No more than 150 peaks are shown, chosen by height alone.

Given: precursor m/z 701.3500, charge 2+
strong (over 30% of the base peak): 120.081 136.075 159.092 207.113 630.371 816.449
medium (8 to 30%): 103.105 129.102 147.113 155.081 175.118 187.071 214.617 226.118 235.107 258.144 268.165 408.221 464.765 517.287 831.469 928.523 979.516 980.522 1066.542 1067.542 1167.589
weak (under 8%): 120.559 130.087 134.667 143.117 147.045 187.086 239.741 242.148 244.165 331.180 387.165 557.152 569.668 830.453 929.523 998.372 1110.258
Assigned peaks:
175.118 → y_1 +R
517.287 → y_4 +GWV
630.371 → y_5 +I
816.449 → y_6 +W
979.516 → y_7 +Y
1066.542 → y_8 +S
1167.589 → y_9 +T
235.107 → b_2 +SF
207.113 → a_2
120.081 → immonium F
136.075 → immonium Y
159.092 → immonium W
980.522 → y_7 M+1
1067.542 → y_8 M+1
Best match: SFTSYWIGWVR (confidence 0.99)
Modifications: none; Molecular formula: C69H92N16O16; Precursor error: -1.6 ppm; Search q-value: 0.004; Protein match: Immunoglobulin heavy variable 5-51 (IGHV5-51, A0A0C4DH38); Location: 47-57; Protein's organism: Homo sapiens; Precursor neutral mass: 1400.685 Da; Cleavage: one end was not made by the enzyme

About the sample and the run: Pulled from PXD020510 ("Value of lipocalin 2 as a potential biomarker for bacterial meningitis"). Sample species: Homo sapiens. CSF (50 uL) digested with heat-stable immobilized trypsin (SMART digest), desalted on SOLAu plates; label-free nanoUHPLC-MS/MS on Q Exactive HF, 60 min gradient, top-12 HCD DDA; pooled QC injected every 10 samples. Sample conditions: material: cerebrospinal fluid. Proteolysis was carried out with trypsin. Spectra from Q Exactive HF.